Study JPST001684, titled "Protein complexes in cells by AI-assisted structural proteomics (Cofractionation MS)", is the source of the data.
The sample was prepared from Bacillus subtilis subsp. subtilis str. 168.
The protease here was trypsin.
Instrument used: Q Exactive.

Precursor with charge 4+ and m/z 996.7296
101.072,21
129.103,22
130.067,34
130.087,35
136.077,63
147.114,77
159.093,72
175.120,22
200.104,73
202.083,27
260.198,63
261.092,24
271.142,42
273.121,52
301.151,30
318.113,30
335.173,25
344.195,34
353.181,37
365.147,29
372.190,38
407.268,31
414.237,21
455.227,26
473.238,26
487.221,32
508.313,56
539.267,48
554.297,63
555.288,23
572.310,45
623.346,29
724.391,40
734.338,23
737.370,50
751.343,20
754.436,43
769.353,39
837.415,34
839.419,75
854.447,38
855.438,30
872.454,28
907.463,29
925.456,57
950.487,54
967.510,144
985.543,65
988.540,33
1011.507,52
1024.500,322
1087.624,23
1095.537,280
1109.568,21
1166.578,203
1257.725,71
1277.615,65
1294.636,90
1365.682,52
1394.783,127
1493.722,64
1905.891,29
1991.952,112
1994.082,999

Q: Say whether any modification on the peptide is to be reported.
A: No modifications to list.

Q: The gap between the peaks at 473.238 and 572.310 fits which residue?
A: They sit 99.072 apart, and that matches valine (V) (residue mass 99.068).

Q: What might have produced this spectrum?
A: GTNVTVNSVLPGPTWTEGVASYMEGAAQAAGQDTDTFIK [very high]

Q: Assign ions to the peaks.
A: 101.072 [imm Q], 129.103 [y1-18], 130.087 [y1-17], 136.077 [imm Y], 147.114 [y1], 159.093 [imm W], 200.104 [internal-AQ], 202.083 [internal-NS], 260.198 [y2], 261.092 [internal-ME], 271.142 [internal-AAQ], 273.121 [b3], 301.151 [internal-VNS], 318.113 [internal-MEG], 344.195 [a4], 372.190 [b4], 407.268 [y3], 414.237 [internal-NVTV], 455.227 [b5-18], 473.238 [b5], 508.313 [y4], 539.267 [y10-18(2+)], 554.297 [b6-18], 572.310 [b6], 623.346 [y5], 724.391 [y6], 839.419 [y7], 854.447 [b9-18], 872.454 [b9], 985.543 [b10], 1024.500 [y9], 1095.537 [y10], 1166.578 [y11], 1277.615 [y12-17], 1294.636 [y12], 1365.682 [y13], 1493.722 [y15]

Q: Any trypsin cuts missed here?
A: Count: 0.

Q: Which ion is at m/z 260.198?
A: The peak at m/z 260.198 is assigned to y2, which represents the last 2 residues (IK), charge 1+.

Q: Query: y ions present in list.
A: y1, y2, y3, y4, y5, y6, y7, y9, y10, y11, y12, y13 and y15.